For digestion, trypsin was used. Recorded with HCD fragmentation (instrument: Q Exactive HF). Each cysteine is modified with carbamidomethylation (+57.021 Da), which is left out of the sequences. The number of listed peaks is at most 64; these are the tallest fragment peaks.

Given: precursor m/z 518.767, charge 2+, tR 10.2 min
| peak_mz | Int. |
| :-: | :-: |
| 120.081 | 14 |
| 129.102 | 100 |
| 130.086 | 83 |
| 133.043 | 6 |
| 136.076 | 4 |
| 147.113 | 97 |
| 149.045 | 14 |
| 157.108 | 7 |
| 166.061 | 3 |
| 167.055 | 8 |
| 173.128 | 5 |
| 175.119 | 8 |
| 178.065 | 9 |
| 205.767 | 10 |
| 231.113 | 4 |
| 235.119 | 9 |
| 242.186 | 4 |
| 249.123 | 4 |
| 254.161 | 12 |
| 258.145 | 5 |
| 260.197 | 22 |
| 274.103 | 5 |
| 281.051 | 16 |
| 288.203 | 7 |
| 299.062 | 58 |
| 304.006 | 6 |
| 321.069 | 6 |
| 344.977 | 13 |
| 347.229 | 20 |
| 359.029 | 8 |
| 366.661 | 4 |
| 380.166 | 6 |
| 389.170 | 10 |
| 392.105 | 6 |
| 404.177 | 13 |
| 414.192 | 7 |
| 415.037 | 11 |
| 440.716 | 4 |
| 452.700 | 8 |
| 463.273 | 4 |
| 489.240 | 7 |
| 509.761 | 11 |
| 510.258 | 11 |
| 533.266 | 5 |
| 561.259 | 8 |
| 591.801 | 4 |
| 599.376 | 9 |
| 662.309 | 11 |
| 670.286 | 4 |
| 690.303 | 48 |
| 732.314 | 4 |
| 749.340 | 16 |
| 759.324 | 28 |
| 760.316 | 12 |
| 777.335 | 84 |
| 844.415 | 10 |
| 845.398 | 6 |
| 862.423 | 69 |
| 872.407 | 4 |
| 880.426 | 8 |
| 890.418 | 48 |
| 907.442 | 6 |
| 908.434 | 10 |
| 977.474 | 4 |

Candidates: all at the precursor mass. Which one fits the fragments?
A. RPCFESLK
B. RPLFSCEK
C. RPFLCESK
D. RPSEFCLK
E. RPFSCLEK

Chosen: A (RPCFESLK). b and y ions matched: 12 for A, 6 for B, 5 for C, 8 for D and 5 for E.

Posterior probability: 99%
Ion assignments: 120.081 (imm(F)); 129.102 (y1-H2O); 130.086 (y1-NH3); 133.043 (imm(C(cam))); 147.113 (y1); 242.186 (y2-H2O); 254.161 (b2); 260.197 (y2); 347.229 (y3); 380.166 (b6-H2O(2+)); 389.170 (b6(2+)); 414.192 (b3); 440.716 (y7(2+)); 509.761 (p-H2O(2+)); 510.258 (p-NH3(2+)); 533.266 (a4); 561.259 (b4); 662.309 (a5); 690.303 (b5); 749.340 (a6); 759.324 (b6-H2O); 777.335 (b6); 862.423 (a7); 872.407 (b7-H2O); 880.426 (y7); 890.418 (b7)